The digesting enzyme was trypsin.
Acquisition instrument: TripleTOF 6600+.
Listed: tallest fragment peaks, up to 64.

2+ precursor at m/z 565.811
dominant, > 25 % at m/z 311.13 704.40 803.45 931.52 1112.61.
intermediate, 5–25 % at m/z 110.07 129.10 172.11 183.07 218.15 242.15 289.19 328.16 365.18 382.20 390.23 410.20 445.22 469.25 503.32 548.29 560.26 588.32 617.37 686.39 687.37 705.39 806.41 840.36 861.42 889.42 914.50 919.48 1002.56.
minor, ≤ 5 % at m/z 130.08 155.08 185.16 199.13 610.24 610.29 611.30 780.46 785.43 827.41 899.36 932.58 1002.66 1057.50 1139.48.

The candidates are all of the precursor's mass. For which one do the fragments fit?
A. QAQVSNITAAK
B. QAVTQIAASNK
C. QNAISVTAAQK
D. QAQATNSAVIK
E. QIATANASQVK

Option A. Matched b and y ion counts: 10 for A, 2 for B, 3 for C, 4 for D and 2 for E.

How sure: 99%
Annotation: 129.10 (y1-H2O) | 172.11 (a2) | 183.07 (b2-NH3) | 218.15 (y2) | 289.19 (y3) | 311.13 (b3-NH3) | 328.16 (b3) | 390.23 (y4) | 410.20 (b4-NH3) | 503.32 (y5) | 610.29 (b6-H2O) | 617.37 (y6) | 686.39 (y7-H2O) | 687.37 (y7-NH3) | 704.40 (y7) | 803.45 (y8) | 914.50 (y9-NH3) | 931.52 (y9) | 1002.56 (y10)